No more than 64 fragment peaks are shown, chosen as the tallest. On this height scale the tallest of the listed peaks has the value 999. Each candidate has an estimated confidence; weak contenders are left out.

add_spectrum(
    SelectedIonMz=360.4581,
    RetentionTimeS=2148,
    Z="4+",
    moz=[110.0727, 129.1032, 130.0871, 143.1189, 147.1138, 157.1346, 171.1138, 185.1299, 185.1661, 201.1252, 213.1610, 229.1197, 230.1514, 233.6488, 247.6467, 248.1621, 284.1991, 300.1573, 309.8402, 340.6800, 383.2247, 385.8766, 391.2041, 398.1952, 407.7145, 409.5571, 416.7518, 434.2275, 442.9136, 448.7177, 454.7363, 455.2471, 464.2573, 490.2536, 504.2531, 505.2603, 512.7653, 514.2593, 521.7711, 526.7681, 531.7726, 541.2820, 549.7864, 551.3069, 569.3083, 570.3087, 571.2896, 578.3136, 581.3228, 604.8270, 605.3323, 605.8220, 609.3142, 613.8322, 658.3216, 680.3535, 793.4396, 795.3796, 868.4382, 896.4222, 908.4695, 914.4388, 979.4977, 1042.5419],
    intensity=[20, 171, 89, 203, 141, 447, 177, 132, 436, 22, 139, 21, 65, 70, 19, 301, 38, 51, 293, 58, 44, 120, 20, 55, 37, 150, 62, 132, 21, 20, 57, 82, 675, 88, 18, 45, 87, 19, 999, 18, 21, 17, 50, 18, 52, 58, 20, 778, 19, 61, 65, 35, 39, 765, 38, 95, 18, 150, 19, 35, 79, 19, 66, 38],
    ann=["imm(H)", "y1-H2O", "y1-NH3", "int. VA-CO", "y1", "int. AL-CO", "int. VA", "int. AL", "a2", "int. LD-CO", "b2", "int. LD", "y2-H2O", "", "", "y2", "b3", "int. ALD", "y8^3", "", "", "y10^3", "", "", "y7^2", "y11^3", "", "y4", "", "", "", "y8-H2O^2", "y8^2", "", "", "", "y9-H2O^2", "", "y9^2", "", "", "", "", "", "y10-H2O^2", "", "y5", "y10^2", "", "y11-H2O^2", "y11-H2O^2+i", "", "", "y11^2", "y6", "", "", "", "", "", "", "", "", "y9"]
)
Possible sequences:
  IVALDLRSHGETK, probability 99%
Mods: none | Elemental formula: C62H107N19O20 | Error: +6.5 ppm | Share of listed intensity explained: 84% | Backbone bonds with an ion: 10 of 12 | Protein's organism: Homo sapiens | Neutral mass: 1437.803 Da | Order not fixed by the main ion series: I1-V2, G10-E11

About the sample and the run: Taxonomy: Homo sapiens. The sample was digested using trypsin. Peptide fragmentation: HCD.